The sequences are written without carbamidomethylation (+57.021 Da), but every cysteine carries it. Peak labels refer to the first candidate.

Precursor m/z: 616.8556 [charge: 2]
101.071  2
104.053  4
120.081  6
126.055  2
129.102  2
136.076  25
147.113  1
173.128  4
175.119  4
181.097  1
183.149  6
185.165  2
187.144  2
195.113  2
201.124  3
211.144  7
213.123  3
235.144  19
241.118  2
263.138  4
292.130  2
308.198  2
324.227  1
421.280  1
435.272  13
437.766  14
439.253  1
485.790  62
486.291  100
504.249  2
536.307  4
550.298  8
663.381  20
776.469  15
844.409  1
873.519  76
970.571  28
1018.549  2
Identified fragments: y7 (873.52) | y8 2+ (485.79) | y8 (970.57) | immonium Y (136.08) | y5 (663.38) | a2 (235.14) | y6 (776.47) | y3 (435.27) | y4 (550.30) | internal-PL (211.14) | internal-PL-CO (183.15) | immonium F (120.08) | y1 (175.12) | b2 (263.14) | internal-PPLLD (536.31) | internal-PP (195.11) | internal-PPL (308.20) | internal-PLLD (439.25) | internal-PLL (324.23) | internal-PPLL (421.28)
Proposed peptide: YVPPLLDIFR
Confidence: 99%
Not ruled out: none
Molecular formula: C61H93N13O14
Monoisotopic mass: 1231.6965 Da
Share of listed intensity explained: 67%
Bonds covered: 7 of 9
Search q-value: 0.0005
Species: Drosophila melanogaster
Stretches of unproven order: Y1-V2, I8-F9

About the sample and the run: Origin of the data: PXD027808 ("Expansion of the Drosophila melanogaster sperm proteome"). Species sampled: Drosophila melanogaster. Sample details: strain: w1118; material: sperm from seminal vesicles; time: 7 days old; medium: cornmeal medium. Peptides were generated by digestion with trypsin. Instrument of acquisition: Q Exactive.